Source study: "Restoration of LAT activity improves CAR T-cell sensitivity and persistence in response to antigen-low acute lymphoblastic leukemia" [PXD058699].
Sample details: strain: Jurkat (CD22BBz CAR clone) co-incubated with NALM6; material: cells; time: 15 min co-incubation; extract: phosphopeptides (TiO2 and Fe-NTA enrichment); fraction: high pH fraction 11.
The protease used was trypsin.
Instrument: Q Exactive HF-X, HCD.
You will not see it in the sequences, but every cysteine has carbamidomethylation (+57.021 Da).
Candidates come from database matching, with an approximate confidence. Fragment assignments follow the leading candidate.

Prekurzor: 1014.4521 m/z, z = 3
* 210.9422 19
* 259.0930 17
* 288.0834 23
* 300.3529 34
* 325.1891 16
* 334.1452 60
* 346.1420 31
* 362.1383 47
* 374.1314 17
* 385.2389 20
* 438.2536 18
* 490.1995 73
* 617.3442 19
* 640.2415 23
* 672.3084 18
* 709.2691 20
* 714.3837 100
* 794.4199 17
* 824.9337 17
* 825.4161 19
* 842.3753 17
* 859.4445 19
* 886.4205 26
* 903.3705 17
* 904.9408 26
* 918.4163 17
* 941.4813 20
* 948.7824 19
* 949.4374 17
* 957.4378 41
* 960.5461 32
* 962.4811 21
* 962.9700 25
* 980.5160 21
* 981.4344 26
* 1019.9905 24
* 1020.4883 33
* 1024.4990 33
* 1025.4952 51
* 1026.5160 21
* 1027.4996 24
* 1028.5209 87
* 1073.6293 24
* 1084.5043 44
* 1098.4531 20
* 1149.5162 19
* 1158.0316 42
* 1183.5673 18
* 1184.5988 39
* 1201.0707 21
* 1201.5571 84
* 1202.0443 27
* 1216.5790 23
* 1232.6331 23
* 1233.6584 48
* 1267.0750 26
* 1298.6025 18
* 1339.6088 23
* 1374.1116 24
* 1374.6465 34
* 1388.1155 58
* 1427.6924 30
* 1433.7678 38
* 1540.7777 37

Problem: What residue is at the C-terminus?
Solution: K = lysine.

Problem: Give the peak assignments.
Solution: y3 +SFK(+4) (385.2389); y6 +PTM (714.3837); y8 +NK(+4) (960.5461); y9 +L (1073.6293); y10 +C (1233.6584); y10²⁺ (617.3442); y12 +SL (1433.7678); y14²⁺ +SQ (824.9337); y15²⁺ +C (904.9408); y16²⁺ +D (962.4811); y17²⁺ +D (1019.9905); y18²⁺ +E (1084.5043); y19²⁺ +F (1158.0316); y20²⁺ +S (1201.5571); y22²⁺ +FE (1339.6088); b5 (640.2415); y19-NH3²⁺ (1149.5162); y23-H3PO4²⁺ (1374.1116); b6-H2O (709.2691); y17²⁺ M+1 (1020.4883)

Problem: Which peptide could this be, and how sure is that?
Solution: VPS(ph)FESFEDDCSQSLCLNK(+4)PTMSFK(+4), high

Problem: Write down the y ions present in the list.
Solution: y3, y6, y8, y9, y10, y12, y14, y15, y16, y17, y18, y19, y20 and y22.

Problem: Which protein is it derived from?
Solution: Protein C-ets-2 (ETS2, P15036), residues 308 to 332.

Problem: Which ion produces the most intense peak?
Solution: Ion y6 is the peak at m/z 714.3837: the last 6 residues (PTMSFK), charge 1+.

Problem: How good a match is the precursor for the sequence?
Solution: With a calculated m/z of 1014.4455, the error comes to +6.6 ppm.